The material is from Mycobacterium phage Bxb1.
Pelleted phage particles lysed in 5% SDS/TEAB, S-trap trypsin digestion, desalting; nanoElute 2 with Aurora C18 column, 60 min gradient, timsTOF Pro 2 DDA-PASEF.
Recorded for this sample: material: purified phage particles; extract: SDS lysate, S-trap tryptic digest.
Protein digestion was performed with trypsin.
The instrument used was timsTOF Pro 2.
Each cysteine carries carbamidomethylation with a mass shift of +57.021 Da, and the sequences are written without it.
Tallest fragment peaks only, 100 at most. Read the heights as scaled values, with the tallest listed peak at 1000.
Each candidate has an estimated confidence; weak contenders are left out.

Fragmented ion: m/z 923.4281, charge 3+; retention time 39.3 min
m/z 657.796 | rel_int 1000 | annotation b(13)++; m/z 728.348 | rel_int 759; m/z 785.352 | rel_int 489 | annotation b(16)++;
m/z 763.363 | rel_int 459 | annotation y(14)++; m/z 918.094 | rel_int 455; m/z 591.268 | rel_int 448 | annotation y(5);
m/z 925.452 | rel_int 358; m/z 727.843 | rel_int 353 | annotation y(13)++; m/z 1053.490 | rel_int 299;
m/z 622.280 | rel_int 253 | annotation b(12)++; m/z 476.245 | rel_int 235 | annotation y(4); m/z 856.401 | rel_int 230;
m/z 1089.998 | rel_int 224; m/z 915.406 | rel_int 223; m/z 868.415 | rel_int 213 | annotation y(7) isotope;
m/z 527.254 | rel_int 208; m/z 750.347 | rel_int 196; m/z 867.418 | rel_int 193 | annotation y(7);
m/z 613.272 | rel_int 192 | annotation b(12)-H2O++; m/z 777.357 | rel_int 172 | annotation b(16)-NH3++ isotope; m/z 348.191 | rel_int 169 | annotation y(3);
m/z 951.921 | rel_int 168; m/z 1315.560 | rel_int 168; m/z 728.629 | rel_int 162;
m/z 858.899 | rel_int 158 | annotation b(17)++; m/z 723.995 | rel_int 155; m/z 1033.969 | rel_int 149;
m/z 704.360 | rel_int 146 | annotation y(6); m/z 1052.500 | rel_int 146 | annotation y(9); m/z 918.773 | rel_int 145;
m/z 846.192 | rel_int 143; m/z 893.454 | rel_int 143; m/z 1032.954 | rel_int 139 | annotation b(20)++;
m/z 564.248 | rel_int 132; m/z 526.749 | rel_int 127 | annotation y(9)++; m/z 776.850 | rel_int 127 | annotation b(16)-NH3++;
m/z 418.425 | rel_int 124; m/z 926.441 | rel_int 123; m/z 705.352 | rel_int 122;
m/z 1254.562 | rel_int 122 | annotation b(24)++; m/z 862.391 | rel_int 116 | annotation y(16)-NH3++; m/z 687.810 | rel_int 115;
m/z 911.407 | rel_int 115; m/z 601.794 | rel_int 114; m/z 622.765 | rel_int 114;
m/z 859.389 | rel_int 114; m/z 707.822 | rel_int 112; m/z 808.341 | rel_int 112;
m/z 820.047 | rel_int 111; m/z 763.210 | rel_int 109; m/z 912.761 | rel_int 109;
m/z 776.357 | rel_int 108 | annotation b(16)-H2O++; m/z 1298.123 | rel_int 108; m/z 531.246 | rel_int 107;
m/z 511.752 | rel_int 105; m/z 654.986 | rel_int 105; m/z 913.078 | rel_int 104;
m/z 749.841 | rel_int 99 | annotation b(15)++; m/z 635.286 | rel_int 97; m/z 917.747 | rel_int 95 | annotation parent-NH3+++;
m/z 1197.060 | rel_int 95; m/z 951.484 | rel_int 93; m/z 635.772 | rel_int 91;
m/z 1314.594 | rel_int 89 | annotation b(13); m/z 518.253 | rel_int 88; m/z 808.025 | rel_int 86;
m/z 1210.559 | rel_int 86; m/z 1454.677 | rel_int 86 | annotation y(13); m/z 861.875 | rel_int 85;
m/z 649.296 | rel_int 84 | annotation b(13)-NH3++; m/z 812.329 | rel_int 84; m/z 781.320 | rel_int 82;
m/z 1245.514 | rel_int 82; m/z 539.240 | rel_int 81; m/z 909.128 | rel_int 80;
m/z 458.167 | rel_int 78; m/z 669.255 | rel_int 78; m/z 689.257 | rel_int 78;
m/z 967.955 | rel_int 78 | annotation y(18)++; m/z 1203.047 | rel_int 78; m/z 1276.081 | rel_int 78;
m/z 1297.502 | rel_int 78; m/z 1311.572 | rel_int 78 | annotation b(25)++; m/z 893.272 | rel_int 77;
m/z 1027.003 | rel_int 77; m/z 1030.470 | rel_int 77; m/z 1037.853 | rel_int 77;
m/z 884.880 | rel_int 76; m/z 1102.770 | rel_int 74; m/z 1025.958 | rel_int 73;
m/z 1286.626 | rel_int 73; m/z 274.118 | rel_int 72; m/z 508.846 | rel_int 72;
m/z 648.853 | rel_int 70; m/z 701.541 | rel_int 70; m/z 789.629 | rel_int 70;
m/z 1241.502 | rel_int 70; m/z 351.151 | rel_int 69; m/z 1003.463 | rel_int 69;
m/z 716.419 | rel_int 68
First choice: MAFDNAALHGTNAPSAFQGYLDQSNK
Assignment confidence: 99%
PTMs: none; Bonds covered: 13 of 25; Protein: Major capsid protein (14, Q9B0A7); Organism: Mycobacterium phage; Measured neutral mass: 2767.262 Da; Peptide ends: one end was not made by the enzyme